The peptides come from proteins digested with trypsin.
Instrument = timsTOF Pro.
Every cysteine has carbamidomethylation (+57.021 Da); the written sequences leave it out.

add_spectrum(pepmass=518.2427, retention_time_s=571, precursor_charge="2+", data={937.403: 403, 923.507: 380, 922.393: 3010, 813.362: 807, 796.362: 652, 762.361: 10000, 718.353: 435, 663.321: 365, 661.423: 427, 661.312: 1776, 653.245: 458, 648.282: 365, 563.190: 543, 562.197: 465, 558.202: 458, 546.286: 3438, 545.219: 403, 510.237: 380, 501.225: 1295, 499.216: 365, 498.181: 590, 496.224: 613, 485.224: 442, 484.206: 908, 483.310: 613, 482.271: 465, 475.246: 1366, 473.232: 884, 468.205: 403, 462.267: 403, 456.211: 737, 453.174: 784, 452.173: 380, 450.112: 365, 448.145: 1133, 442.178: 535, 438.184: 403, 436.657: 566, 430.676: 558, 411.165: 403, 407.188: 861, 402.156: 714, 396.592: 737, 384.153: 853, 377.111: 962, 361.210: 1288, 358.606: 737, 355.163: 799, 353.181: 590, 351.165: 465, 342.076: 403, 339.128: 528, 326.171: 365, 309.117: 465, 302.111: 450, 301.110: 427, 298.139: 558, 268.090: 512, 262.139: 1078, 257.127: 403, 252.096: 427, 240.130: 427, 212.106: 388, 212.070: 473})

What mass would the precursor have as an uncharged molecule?
1034.471 Da, calculated as (m/z − 1.00728) × 2.

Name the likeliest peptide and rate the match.
LCTDANVDK
Probability: 99%

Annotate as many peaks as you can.
y7 762.361, y5 546.286, y8 922.393, y6 661.312, y4 475.246, y3 361.210, internal CTDA 448.145, y2 262.139, internal CTD 377.111

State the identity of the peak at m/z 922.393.
What appears at m/z 922.393 is y8, namely the last 8 residues (CTDANVDK), charge 1+.